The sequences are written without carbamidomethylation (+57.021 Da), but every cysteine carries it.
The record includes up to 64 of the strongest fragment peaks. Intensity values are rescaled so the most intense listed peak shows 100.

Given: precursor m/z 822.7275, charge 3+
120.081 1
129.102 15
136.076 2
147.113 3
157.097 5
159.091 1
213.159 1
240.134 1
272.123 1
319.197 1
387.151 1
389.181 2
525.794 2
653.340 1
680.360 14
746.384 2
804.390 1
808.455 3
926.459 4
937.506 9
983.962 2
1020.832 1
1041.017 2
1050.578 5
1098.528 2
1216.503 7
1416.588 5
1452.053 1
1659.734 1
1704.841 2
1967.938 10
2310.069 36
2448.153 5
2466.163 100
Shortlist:
1. GVDDLDFFIGDEAIEKPTYATK, carrying a sodium ion in place of a proton (+21.982 Da) at an undetermined site (90%)
Protein match: Actin-related protein 3 (ACTR3, P61158)
Position in protein: 54-75
Precursor neutral mass: 2465.161 Da
Matched peaks: 147.113: y1 | 319.197: y3 | 680.360: y6 | 808.455: y7 | 937.506: y8 | 1050.578: y9 | 525.794: y9++ | 1704.841: y15 | 926.459: y16++ | 2310.069: y20 | 157.097: b2 | 272.123: b3 | 387.151: b4 | 1216.503: b11 | 1416.588: b13 | 129.102: a2 | 2466.163: precursor | 120.081: F immonium | 136.076: Y immonium

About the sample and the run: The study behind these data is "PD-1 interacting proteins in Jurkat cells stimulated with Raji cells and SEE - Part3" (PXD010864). The sample analysed here came from Homo sapiens. Recorded for this sample: strain: Jurkat T cells with Raji B cells; material: cell lysate; extract: Strep-Tactin affinity purification of PD-1 complexes. Proteins were digested with trypsin. The data come from Orbitrap Fusion Lumos. The software merged each recognised isotope cluster into one peak at charge 1.